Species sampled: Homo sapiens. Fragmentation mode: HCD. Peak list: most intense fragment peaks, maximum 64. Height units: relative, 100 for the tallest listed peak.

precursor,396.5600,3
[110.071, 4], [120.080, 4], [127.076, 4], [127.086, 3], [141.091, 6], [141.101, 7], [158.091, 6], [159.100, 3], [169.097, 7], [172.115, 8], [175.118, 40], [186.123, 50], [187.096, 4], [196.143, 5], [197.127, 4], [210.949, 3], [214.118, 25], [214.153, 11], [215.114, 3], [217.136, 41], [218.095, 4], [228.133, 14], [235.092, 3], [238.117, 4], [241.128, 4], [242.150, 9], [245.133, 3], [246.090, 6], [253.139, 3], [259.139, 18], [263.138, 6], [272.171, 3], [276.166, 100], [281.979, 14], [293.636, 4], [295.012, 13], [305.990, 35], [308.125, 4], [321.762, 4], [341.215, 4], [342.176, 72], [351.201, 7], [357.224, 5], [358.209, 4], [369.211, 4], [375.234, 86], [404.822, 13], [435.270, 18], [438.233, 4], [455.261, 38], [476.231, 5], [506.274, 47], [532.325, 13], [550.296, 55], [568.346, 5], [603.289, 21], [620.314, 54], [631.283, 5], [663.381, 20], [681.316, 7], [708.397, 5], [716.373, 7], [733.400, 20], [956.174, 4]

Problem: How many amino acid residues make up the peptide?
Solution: Residues: 10.

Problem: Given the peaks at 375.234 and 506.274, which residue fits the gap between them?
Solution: The gap is 131.040, which matches methionine (M), residue mass 131.040.

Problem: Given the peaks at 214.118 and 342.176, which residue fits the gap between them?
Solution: With a residue mass of 128.059, glutamine (Q) matches the gap of 128.058.

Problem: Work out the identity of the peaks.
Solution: y_1 +R 175.118 | y_2 +T 276.166 | y_3 +V 375.234 | y_4 +M 506.274 | y_5 +N 620.314 | y_6 +L 733.400 | b_2 +NV 214.118 | b_3 +Q 342.176 | b_4 +I 455.261 | b_5 +L 568.346 | y_1-NH3 158.091 | y_2-NH3 259.139 | y_3-H2O 357.224 | y_3-NH3 358.209 | y_5-NH3 603.289 | y_6-NH3 716.373 | b_4-NH3 438.233 | a_2 186.123 | int QI-CO 214.153 | int NM-CO 218.095 | int VQ 228.133 | int QI 242.150 | int NM 246.090 | int VQI 341.215

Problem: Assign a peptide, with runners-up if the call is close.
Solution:
1. NVQILNMVTR: probable, 90%

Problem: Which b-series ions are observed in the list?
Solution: b2, b3, b4 and b5.

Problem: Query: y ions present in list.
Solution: y1, y2, y3, y4, y5 and y6.

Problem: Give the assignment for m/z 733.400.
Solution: The m/z 733.400 peak is y_6, meaning the last 6 residues (LNMVTR), charge 1+.